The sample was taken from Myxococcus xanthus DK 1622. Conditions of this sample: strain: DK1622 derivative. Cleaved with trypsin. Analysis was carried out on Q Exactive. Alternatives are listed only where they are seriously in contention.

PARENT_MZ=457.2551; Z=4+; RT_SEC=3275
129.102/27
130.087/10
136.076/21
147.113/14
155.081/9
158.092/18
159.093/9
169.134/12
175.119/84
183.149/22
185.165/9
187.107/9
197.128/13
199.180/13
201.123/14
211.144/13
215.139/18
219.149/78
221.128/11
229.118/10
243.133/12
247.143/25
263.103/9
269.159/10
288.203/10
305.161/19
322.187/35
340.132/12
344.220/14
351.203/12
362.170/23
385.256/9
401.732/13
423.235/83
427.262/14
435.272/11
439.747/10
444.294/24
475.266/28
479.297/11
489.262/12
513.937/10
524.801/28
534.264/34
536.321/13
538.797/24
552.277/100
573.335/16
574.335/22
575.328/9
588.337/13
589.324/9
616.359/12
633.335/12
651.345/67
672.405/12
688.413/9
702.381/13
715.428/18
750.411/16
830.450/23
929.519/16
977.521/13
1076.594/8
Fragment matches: 175.119 y1 +R, 322.187 y2 +F, 423.235 y3 +T, 552.277 y4 +E, 651.345 y5 +V, 750.411 y6 +V, 247.143 b2 +VF, 362.170 b3 +D, 977.521 b9, 489.262 b9++, 1076.594 b10 +V, 538.797 b10++, 588.337 b11++ +V, 702.381 b13++ +VE, 158.092 y1-NH3, 305.161 y2-NH3, 534.264 y4-H2O, 633.335 y5-H2O, 219.149 a2, 155.081 PG internal, 169.134 PV-CO internal, 197.128 PV internal, 201.123 VE-CO internal, 229.118 VE internal, 263.103 FD internal, 351.203 PGPV internal
Leading candidate: VFDVHKPGPVVVETFR
Confidence in the match: 0.99
Mods: none
Formula: C86H132N22O22
Explained intensity: 58%
Residues whose order the peaks leave open: V1-F2, V4-P9